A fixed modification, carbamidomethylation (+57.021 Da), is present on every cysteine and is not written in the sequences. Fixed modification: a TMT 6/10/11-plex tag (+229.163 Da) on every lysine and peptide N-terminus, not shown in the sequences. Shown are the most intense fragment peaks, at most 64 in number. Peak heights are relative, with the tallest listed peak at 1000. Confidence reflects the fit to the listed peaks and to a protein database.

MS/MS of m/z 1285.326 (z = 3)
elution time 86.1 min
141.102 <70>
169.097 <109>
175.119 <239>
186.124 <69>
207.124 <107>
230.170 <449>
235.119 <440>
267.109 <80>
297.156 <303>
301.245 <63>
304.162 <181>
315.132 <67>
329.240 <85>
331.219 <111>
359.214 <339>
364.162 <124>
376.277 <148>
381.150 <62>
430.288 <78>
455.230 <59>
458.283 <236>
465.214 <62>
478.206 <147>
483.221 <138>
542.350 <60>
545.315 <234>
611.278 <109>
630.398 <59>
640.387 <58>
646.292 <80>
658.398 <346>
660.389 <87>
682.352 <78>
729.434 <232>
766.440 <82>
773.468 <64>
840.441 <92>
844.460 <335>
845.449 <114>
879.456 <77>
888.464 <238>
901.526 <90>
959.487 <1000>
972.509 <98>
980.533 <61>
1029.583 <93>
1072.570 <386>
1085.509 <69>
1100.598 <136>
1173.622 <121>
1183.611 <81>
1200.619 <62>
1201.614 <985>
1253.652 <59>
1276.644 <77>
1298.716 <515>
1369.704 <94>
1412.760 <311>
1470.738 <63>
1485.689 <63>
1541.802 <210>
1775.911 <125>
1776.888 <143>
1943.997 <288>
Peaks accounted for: internal PA-CO = 141.10 | internal PA = 169.10 | y1 = 175.12 | internal PH-CO = 207.12 | tag ion = 230.17 | internal PH = 235.12 | internal HE = 267.11 | internal PAQ = 297.16 | internal QGE = 315.13 | a1 = 331.22 | b1 = 359.21 | internal PHE = 364.16 | internal HEN = 381.15 | a2 = 430.29 | b2 = 458.28 | internal PHEN = 478.21 | internal PAQGE = 483.22 | b3 = 545.32 | a4 = 630.40 | b4-H2O = 640.39 | internal PAPHEN = 646.29 | b4 = 658.40 | y5 = 660.39 | b5 = 729.43 | y6 = 773.47 | b6 = 844.46 | y15-H2O²⁺ = 879.46 | y15²⁺ = 888.46 | y7 = 901.53 | b7 = 959.49 | y17²⁺ = 972.51 | y8 = 1029.58 | b8 = 1072.57 | a9 = 1173.62 | b9-H2O = 1183.61 | b9 = 1201.61 | y11 = 1298.72 | b11 = 1369.70 | y12 = 1412.76 | y13 = 1541.80 | y15 = 1775.91 | y17 = 1944.00
Top hit: EVSLADDIEPAQGEAGVPAPHENPTAQQIMQLLR (confidence 99%)
Monoisotopic mass: 3852.9519 Da; Backbone bonds with an ion: 20 of 33; From protein: Golgin subfamily A member 2 (Golga2, Q921M4); Residues whose order the peaks leave open: P10-A11, Q12-V17, P18-A19, P20-H21, P24-A26, M30-L33

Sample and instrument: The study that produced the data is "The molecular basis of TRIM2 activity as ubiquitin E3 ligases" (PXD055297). Species in the dataset: Homo sapiens and Mus musculus. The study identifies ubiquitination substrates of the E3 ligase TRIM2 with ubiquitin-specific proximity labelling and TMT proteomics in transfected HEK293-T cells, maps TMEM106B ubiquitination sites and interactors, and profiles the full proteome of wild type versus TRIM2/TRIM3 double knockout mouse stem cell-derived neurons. Recorded for this sample: method: TMT isobaric labelling, high pH reversed-phase fractionation, nanoLC-MS/MS DDA; fraction: fraction 11. Enzymatic digestion was performed using trypsin. The data were collected using HCD fragmentation.